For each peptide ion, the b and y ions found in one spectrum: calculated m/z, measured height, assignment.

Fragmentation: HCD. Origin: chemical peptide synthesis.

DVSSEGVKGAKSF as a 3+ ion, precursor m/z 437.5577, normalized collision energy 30
166.0863	22	y1
215.1026	17	b2
253.1183	27	y2
302.1347	1	b3
319.1870	2	y6^2
381.2133	4	y3
397.2320	9	y8^2
452.2504	4	y4
461.7533	8	y9^2
505.2693	16	y10^2
509.2718	10	y5
548.7853	100	y11^2
598.3195	1	y12^2
637.3668	14	y6
736.4352	2	y7
793.4567	12	y8
922.4993	4	y9

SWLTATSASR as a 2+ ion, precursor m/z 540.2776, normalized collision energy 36
175.1190	11	y1
262.1510	3	y2
274.1186	93	b2
333.1881	3	y3
387.2027	4	b3
420.2201	10	y4
488.2504	2	b4
521.2678	28	y5
592.3049	39	y6
693.3526	100	y7
747.3672	1	b7
806.4366	91	y8

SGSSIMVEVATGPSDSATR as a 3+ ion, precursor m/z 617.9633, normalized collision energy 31
145.0608	29	b2
175.1190	13	y1
232.0928	16	b3
319.1248	9	b4
347.2037	8	y3
367.1774	70	y7^2
395.6881	19	y8^2
432.2089	14	b5
434.2358	45	y4
446.2120	13	y9^2
549.2627	23	y5
563.2494	14	b6
636.2947	47	y6
645.3203	5	y13^2
662.3178	15	b7
733.3475	100	y7
790.3690	85	y8
791.3604	59	b8
854.4146	4	y17^2
890.4288	9	b9
891.4166	68	y9
961.4659	4	b10
962.4537	41	y10
1061.5222	10	y11
1062.5135	7	b11
1190.5648	6	y12

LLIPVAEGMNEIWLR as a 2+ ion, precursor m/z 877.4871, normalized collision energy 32
175.1190	99	y1
227.1754	100	b2
288.2030	9	y2
474.2823	11	y3
707.8610	55	y12^2
764.4030	10	y13^2
830.4519	9	y6
1018.5139	39	y8
1038.5652	11	b10
1147.5564	27	y9
1167.6078	25	b11
1218.5936	68	y10
1317.6620	14	y11
1414.7147	68	y12

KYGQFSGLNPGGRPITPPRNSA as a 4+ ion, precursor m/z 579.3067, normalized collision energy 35
177.0870	1	y2
292.1656	1	b2
321.1719	4	y6^2
349.1870	1	b3
371.6957	1	y7^2
384.6874	1	b7^2
408.2266	1	y12^3
440.5775	28	y13^3
447.2310	1	y4
476.7642	1	y9^2
478.5918	1	y14^3
544.2838	4	y5
554.8147	1	y10^2
583.3254	3	y11^2
611.8362	22	y12^2
613.3271	1	y18^3
623.3320	1	b18^3
624.3140	4	b5
641.3365	8	y6
660.3625	100	y13^2
675.3657	1	b19^3
711.3461	2	b6
717.3840	17	y14^2
729.3749	1	y21^3
730.3757	1	b14^2
742.3842	1	y7
742.3906	1	b21^3
768.3675	14	b7
773.9261	1	y15^2
802.4368	2	y16^2
837.4415	1	b16^2
845.9528	1	y17^2
855.4683	1	y8
881.4516	6	b8
952.5211	4	y9
995.4945	3	b9

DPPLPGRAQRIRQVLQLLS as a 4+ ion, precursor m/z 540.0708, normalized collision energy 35
106.0499	9	y1
213.0870	7	b2
219.1339	4	y2
310.1397	1	b3
423.2238	1	b4
453.2652	1	b12^3
478.7980	1	y8^2
566.6689	1	b15^3
573.3607	1	y5
579.0198	5	y15^3
616.7145	3	y16^3
647.0498	12	b17^3
649.0654	100	y17^3
679.3942	1	b12^2
681.4164	1	y18^3
684.7445	1	b18^3
868.0261	1	y15^2

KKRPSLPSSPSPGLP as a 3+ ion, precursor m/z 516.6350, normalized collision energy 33
116.0706	100	y1
129.1022	13	b2^2
229.1547	5	y2
286.1761	2	y3
383.2289	3	y4
404.2636	1	b7^2
413.2983	1	b3
447.7796	1	b8^2
470.2609	1	y5
491.2956	5	b9^2
539.8220	4	b10^2
583.3380	21	b11^2
631.8644	2	b12^2
660.3751	73	b13^2
710.4672	5	b6
716.9172	38	b14^2
894.5519	1	b8
981.5840	4	b9
1165.6688	2	b11
1319.7430	1	b13

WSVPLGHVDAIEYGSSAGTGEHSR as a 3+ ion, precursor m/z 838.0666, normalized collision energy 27
175.1190	6	y1
262.1510	6	y2
274.1186	21	b2
343.6645	2	y6^2
372.1752	7	y7^2
373.1870	6	b3
399.2099	8	y3
407.6937	9	y8^2
451.2097	9	y9^2
494.7258	14	y10^2
523.2365	14	y11^2
528.2525	4	y4
531.7720	3	b10^2
585.2739	16	y5
588.3140	2	b11^2
604.7682	25	y12^2
652.8353	11	b12^2
669.2895	8	y13^2
686.3217	12	y6
734.3670	4	b13^2
743.3431	60	y7
761.3500	2	y15^2
762.8777	5	b14^2
777.4042	4	b7
806.3937	5	b15^2
814.3802	30	y8
818.8635	5	y16^2
868.3977	4	y17^2
901.4122	27	y9
936.9272	6	y18^2
965.4379	12	y19^2
988.4443	24	y10
991.4996	3	b9
1021.9799	7	y20^2
1045.4657	48	y11
1062.5367	13	b10
1070.5063	100	y21^2
1120.0405	7	y22^2
1126.0244	3	b22^2
1163.5565	8	y23^2
1175.6207	11	b11
1208.5291	21	y12
1304.6633	23	b12
1337.5717	10	y13
1467.7267	3	b13
1524.7482	5	b14

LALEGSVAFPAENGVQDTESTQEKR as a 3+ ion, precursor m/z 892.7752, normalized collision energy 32
175.1190	25	y1
185.1284	52	b2
298.2125	18	b3
303.2139	14	y2
427.2551	6	b4
432.2565	5	y3
560.3151	6	y4
571.3086	3	b6
661.3628	6	y5
746.3553	7	y13^2
748.3948	16	y6
810.8766	5	y14^2
846.3952	8	y15^2
877.4374	10	y7
894.9216	100	y16^2
968.4557	34	y17^2
978.4850	22	y8
1003.9743	20	y18^2
1053.5085	9	y19^2
1093.5120	15	y9
1097.0245	5	y20^2
1125.5353	12	y21^2
1190.0566	5	y22^2
1221.5706	24	y10
1246.5986	4	y23^2
1320.6390	4	y11
1377.6605	12	y12
1491.7034	8	y13
1788.8358	11	y16

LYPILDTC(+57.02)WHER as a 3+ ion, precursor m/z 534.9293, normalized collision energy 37
175.1190	36	y1
277.1547	13	b2
304.1616	27	y2
394.1689	14	y5^2
441.2205	47	y3
444.6927	34	y6^2
502.2061	26	y7^2
558.7482	54	y8^2
615.2902	11	y9^2
627.2997	47	y4
787.3304	27	y5
888.3781	73	y6
1003.4050	100	y7
1116.4891	92	y8
1229.5731	17	y9